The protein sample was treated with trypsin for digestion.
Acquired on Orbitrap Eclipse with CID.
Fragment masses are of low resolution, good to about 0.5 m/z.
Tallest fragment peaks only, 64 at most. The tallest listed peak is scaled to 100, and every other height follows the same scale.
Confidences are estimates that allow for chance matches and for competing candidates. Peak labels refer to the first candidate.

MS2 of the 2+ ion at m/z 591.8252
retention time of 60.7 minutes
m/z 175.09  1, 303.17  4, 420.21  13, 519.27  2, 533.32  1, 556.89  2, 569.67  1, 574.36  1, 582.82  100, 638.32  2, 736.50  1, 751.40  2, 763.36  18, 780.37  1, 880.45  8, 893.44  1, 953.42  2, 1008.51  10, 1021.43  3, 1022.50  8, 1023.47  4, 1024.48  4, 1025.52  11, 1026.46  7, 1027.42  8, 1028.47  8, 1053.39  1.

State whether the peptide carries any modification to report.
Yes. The peptide carries the following: a TMTpro tag on the N-terminus.

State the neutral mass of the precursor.
1181.636 Da. Working: subtract the proton mass 1.00728 from the m/z, then multiply by 2.

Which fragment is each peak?
175.09 is y1, 303.17 is y3, 763.36 is y7, 420.21 is b1, 638.32 is b3, 751.40 is b4, 880.45 is b5, 1008.51 is b7, 582.82 is prec-H2O²⁺

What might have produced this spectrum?
[TMTpro]-DAFLEGAR
Probability correct: 0.99

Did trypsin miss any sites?
None present.

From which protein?
Aminopeptidase N (pepN, A0ABY3WRD1), residues 422 to 429 (shared; other genes: 1).

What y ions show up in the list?
y1, y3 and y7.

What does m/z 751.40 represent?
m/z 751.40 = b4; the first 4 residues (DAFL), charge 1+.